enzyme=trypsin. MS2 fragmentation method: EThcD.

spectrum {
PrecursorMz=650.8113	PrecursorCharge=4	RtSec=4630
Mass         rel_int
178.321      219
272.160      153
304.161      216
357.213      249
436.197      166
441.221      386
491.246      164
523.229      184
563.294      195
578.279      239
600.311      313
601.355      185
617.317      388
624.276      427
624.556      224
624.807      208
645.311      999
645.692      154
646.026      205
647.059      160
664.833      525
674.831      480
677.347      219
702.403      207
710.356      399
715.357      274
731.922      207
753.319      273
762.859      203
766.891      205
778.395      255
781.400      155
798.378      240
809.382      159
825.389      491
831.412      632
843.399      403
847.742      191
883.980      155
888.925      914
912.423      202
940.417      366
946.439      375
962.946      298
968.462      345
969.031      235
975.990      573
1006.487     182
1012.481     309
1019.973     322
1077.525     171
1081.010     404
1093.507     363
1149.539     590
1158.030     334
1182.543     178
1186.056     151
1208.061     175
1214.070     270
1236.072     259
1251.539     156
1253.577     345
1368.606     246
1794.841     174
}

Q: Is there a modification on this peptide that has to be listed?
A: No, none to report.

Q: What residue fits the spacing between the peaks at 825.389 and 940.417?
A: The observed gap, 115.028, agrees with the residue mass of aspartate (D), 115.027.

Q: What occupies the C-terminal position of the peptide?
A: That is lysine (K).

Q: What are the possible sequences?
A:
1) GTQHHVTMPARDALEDDFFEVGK: very strong, 99%

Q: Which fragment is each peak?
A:
* 563.294 = z(5)
* 710.356 = z(6)
* 825.389 = z(7)
* 940.417 = z(8)
* 1182.543 = z(10)
* 1253.577 = z(11)
* 1368.606 = z(12)
* 762.859 = z(13)^2
* 798.378 = z(14)^2
* 912.423 = z(16)^2
* 962.946 = z(17)^2
* 1012.481 = z(18)^2
* 1081.010 = z(19)^2
* 1149.539 = z(20)^2
* 809.382 = z(21)^3
* 304.161 = c(3)
* 441.221 = c(4)
* 578.279 = c(5)
* 677.347 = c(6)
* 778.395 = c(7)
* 1006.487 = c(9)
* 1077.525 = c(10)
* 617.317 = c(11)^2
* 674.831 = c(12)^2
* 766.891 = c(14)^2
* 831.412 = c(15)^2
* 888.925 = c(16)^2
* 946.439 = c(17)^2
* 1019.973 = c(18)^2
* 1093.507 = c(19)^2
* 1158.030 = c(20)^2
* 1236.072 = c(22)^2
Likely also present: LILEDTDGTQLETSC[Carbamidomethyl]TR, 3+, precursor 651.31. Ions: y(3) 436.197, y(4) 523.229, y(5) 624.276, y(6) 753.319